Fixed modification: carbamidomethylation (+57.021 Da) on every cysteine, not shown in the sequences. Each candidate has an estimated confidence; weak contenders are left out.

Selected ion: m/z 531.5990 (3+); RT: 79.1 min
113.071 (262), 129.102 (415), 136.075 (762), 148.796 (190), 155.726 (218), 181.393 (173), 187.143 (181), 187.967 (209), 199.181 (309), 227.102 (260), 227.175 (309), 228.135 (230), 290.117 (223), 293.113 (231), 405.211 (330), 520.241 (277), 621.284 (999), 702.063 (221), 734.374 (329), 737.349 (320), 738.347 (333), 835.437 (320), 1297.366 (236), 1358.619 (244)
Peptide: LNLPEYEITDETR, strong, 90%
Modifications: none
Calculated mass: 1591.7730 Da
Error: +1.4 ppm
Cleavages seen: 5 of 12
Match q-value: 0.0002
Species: Bacillus subtilis
Assignments: imm. Y = 136.08, b2 = 228.14, y3 = 405.21, y4 = 520.24, y5 = 621.28, y6 = 734.37

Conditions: The study's record names Escherichia coli and Bacillus subtilis subsp. subtilis 6051-HGW. Conditions of this sample: strain: ATCC 6051; material: cells; medium: Bacillus minimal medium with glucose; treatment: glucose-2-13C labeling; dose: 0% 13C2 glucose (natural abundance). The digesting enzyme was trypsin. These are HCD spectra acquired on Q Exactive Plus.